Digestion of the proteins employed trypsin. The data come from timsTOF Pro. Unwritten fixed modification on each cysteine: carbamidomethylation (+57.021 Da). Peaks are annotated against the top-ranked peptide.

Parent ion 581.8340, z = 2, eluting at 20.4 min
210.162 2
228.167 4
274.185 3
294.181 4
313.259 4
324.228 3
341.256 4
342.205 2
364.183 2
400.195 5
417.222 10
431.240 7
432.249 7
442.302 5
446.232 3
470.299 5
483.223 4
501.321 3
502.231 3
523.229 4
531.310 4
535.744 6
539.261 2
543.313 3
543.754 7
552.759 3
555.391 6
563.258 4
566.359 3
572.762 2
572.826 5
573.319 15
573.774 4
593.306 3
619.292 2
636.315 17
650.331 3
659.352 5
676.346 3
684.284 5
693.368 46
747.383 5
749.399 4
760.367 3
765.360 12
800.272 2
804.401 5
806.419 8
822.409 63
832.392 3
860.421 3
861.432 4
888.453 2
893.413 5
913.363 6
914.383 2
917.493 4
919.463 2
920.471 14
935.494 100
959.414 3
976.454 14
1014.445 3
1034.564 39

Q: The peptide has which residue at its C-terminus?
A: R, arginine.

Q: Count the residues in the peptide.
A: A total of 9 residues.

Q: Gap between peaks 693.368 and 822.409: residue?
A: For a gap of 129.041, the match is glutamate (E), with residue mass 129.043.

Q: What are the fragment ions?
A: 210.16 -> b2-18, 228.17 -> b2, 313.26 -> a3, 324.23 -> b3-17, 341.26 -> b3, 342.21 -> VLE internal, 400.20 -> y3-17, 417.22 -> y3, 442.30 -> a4, 470.30 -> b4, 563.26 -> y4-17, 566.36 -> b5-17, 572.83 -> precursor-18^2, 573.32 -> precursor-17^2, 676.35 -> y5-17, 693.37 -> y5, 804.40 -> y6-18, 822.41 -> y6, 917.49 -> y7-18, 935.49 -> y7, 1034.56 -> y8

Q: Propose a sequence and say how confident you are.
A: KVLEIYNQR
ID confidence: almost certain
Competing matches: none in contention
Another precursor seems to contribute: NENGLLTCSR [z=2] - 523.23 -> y4, 636.32 -> y5, 749.40 -> y6, 806.42 -> y7